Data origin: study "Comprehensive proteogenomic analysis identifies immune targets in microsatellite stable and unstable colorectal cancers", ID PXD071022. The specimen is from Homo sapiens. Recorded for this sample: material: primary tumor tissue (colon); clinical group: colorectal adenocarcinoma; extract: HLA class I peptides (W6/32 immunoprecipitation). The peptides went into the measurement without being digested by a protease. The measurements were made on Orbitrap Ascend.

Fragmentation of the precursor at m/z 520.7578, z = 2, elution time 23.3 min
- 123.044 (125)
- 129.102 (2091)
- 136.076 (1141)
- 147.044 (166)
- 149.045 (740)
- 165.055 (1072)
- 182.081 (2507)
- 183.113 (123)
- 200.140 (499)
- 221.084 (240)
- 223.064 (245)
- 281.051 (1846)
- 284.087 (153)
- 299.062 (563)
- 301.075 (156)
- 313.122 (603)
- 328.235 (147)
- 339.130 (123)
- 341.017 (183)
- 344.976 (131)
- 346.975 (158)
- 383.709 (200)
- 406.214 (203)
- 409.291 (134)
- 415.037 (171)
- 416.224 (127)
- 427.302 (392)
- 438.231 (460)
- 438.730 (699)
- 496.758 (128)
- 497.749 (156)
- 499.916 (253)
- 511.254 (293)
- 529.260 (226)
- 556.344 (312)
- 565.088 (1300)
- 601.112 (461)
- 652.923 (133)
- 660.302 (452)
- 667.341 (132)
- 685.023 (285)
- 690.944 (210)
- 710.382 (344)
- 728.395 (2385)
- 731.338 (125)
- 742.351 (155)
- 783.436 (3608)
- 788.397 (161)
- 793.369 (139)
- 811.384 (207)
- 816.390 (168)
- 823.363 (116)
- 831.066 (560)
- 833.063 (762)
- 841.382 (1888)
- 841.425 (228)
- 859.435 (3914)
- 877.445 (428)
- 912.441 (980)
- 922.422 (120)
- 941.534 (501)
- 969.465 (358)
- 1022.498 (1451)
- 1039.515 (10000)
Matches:
#1 AKKVEGDMY | 0.99
Modified residues: none; Chemical formula: C45H73N11O15S; Error: +0.2 ppm; Share of listed intensity explained: 31%; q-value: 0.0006; From protein: CREB-binding protein (CREBBP, Q92793); Organism: Homo sapiens
Fragment ions:
ion	m/z
y1 +Y	182.081
y2 +M	313.122
y7	841.382
y8 +K	969.465
b2 +AK	200.140
b3 +K	328.235
b4 +V	427.302
b5 +E	556.344
b7 +GD	728.395
b8 +M	859.435
y7-H2O	823.363
b2-NH3	183.113
b4-H2O	409.291
b7-H2O	710.382
b8-H2O	841.425
immonium Y	136.076